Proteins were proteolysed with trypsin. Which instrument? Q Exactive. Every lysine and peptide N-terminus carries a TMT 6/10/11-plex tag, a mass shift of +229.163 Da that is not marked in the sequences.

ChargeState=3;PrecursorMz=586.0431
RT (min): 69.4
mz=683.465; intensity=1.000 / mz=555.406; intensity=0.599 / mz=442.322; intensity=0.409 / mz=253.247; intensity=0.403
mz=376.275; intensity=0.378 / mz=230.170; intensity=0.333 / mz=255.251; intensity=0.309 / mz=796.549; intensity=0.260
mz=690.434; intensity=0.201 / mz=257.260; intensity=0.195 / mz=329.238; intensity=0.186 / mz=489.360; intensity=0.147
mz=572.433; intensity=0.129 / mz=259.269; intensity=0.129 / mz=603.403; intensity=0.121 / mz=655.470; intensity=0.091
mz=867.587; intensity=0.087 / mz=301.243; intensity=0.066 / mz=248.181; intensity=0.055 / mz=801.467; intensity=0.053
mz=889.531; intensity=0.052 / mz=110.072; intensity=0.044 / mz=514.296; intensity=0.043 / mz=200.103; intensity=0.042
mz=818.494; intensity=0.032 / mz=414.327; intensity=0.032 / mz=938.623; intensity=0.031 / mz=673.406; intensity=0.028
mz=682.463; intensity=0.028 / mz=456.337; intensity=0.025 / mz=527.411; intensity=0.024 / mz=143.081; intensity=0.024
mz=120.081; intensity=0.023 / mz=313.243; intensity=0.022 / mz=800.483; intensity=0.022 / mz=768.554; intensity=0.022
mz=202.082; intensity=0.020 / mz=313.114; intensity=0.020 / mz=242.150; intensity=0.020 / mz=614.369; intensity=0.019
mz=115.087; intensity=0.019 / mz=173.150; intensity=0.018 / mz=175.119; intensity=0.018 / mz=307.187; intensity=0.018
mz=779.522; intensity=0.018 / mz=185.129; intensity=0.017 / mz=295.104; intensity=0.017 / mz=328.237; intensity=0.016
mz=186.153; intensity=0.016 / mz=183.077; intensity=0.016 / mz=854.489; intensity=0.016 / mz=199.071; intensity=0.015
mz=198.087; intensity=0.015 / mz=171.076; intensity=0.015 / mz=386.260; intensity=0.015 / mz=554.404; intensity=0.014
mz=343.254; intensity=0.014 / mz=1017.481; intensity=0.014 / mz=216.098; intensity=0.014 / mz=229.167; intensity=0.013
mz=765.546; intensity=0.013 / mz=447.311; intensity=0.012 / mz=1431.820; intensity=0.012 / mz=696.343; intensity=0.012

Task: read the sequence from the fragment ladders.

Given a precursor m/z of 586.0431 and a charge of 3+, the neutral mass equals 1755.107 Da.

y ladder as read from the C-terminus, with water plus a proton (19.018) as the base:
y1 376.275: +357.257 = K(+229.16)
y2 489.360: +113.085 = L/I
y3 603.403: +114.043 = N
y4 690.434: +87.031 = S
y5 818.494: +128.060 = Q
y6 889.531: +71.037 = A
Final y -> MH+: 866.58 = a gap, left open

b-ion ladder, read starting at the N-terminus, from a single proton (1.007):
b1 329.238: +328.231 = V with the terminal +229.16
b2 442.322: +113.084 = L/I
b3 555.406: +113.084 = L/I
b4 683.465: +128.059 = Q
b5 796.549: +113.084 = L/I
b6 867.587: +71.038 = A
b7 938.623: +71.036 = A

Peptide match VILQLAAQSNLK; calc. mass 1755.102 Da. The ladders do not distinguish L from I.

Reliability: 99%
Explained peaks: y(1) (376.275), y(2) (489.360), y(3) (603.403), y(4) (690.434), y(5) (818.494), y(6) (889.531), b(1) (329.238), b(2) (442.322), b(3) (555.406), b(4) (683.465), b(5) (796.549), b(6) (867.587), b(7) (938.623), y(4)-17 (673.406), y(5)-18 (800.483), y(5)-17 (801.467), b(5)-17 (779.522), a(1) (301.243), a(2) (414.327), a(3) (527.411), a(4) (655.470), a(5) (768.554), int(AA-28) (115.087), int(AA) (143.081), int(LA) (185.129), int(QS-18) (198.087), int(AQ) (200.103), int(SN) (202.082), int(QS) (216.098), int(LQ) (242.150), intact tag (230.170)